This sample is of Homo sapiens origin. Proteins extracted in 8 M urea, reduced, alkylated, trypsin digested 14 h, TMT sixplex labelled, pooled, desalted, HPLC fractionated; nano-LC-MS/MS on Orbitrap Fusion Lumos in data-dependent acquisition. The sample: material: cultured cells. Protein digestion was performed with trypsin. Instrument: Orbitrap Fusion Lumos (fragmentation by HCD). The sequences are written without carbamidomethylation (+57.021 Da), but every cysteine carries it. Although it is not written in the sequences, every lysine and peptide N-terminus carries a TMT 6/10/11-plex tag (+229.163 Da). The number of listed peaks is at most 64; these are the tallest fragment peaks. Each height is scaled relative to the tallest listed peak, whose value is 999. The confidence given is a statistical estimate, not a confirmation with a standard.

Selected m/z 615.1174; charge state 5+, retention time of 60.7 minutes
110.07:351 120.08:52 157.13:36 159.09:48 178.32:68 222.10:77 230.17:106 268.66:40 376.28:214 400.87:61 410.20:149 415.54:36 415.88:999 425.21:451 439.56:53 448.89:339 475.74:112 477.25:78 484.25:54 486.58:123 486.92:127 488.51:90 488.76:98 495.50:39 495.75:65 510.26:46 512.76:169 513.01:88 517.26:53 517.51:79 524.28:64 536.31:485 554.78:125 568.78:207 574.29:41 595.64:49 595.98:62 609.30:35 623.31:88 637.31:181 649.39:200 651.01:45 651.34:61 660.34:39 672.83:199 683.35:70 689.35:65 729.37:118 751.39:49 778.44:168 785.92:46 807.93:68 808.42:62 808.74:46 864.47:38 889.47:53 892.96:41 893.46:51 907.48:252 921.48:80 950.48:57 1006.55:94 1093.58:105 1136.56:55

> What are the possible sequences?
RCEAFGWHAIIVDGHSVEELCK
Confidence: very strong
Could also be: n/a

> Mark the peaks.
110.07 (imm(H)), 120.08 (imm(F)), 159.09 (imm(W)), 230.17 (tag ion), 268.66 (y2(2+)), 376.28 (y1), 425.21 (b8(3+)), 448.89 (b9(3+)), 475.74 (b6(2+)), 486.58 (b10(3+)), 486.92 (b10(3+) M+1), 524.28 (b11(3+)), 536.31 (y2), 568.78 (b7(2+)), 595.64 (b13(3+)), 595.98 (b13(3+) M+1), 637.31 (b8(2+)), 649.39 (y3), 660.34 (b15(3+)), 672.83 (b9(2+)), 689.35 (b16(3+)), 729.37 (b10(2+)), 751.39 (y11(2+)), 778.44 (y4), 785.92 (b11(2+)), 807.93 (y12(2+)), 864.47 (y13(2+)), 889.47 (y5-18), 892.96 (b13(2+)), 893.46 (b5), 907.48 (y5), 921.48 (b14(2+)), 950.48 (b6), 1006.55 (y6), 1093.58 (y7), 1136.56 (b7)

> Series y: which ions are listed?
y1, y2, y3, y4, y5, y6, y7, y11, y12 and y13.

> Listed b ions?
b5, b6, b7, b8, b9, b10, b11, b13, b14, b15 and b16.